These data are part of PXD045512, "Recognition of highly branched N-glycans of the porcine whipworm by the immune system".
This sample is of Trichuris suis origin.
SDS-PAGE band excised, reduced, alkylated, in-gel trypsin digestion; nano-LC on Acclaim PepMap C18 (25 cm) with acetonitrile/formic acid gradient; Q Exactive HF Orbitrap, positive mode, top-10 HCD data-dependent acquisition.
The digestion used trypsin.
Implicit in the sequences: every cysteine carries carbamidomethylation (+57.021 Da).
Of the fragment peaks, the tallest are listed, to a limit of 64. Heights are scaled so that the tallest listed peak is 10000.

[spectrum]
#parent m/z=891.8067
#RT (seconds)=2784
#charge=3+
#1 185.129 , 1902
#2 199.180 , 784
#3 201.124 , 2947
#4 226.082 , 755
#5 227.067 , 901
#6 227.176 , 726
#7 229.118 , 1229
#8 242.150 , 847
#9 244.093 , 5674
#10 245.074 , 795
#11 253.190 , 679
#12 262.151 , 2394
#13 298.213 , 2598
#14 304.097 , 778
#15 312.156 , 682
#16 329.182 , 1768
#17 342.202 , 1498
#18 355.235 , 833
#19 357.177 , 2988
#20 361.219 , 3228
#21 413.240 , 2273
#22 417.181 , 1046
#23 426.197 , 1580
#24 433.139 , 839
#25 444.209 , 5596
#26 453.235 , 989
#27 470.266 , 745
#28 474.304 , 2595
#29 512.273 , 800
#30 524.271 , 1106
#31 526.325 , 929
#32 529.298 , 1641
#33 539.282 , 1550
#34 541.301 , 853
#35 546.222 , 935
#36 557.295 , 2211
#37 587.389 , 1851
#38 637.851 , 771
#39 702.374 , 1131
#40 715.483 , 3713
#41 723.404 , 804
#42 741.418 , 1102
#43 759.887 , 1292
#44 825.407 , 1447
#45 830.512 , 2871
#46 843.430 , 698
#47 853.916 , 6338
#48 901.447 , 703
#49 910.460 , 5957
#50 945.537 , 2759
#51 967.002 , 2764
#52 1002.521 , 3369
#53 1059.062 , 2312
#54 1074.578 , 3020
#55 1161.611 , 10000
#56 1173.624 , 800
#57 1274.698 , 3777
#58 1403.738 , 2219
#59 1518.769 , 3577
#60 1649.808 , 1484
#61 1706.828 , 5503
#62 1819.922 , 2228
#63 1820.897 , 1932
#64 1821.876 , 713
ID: SLQDIIAILGMDELSEDDKLIVSR
Confidence: confident, 99%
Modified residues: none
Molecular formula: C115H197N29O41S
Precursor mass error: +1.5 ppm
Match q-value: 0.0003
Neutral mass: 2672.398 Da
Ion assignments: 185.129: internal-IA; 199.180: internal-II-CO; 201.124: b2; 227.176: internal-II; 229.118: internal-DI; 242.150: internal-LQ; 244.093: internal-QD; 262.151: y2; 298.213: internal-IIA; 304.097: internal-GMD; 312.156: b3-NH3; 329.182: b3; 342.202: internal-DII; 355.235: internal-AILG; 357.177: internal-LQD; 361.219: y3; 413.240: internal-DIIA; 417.181: internal-LGMD; 426.197: b4-H2O; 433.139: internal-GMDE; 444.209: b4; 474.304: y4; 529.298: a5; 539.282: b5-H2O; 557.295: b5; 587.389: y5; 637.851: y11++; 702.374: y12++; 715.483: y6; 723.404: b7-H2O; 741.418: b7; 759.887: y13++; 825.407: y14++; 830.512: y7; 853.916: y15++; 901.447: y16-H2O++; 910.460: y16++; 945.537: y8; 967.002: y17++; 1002.521: y18++; 1059.062: y19++; 1074.578: y9; 1161.611: y10; 1274.698: y11; 1403.738: y12; 1518.769: y13; 1649.808: y14; 1706.828: y15; 1819.922: y16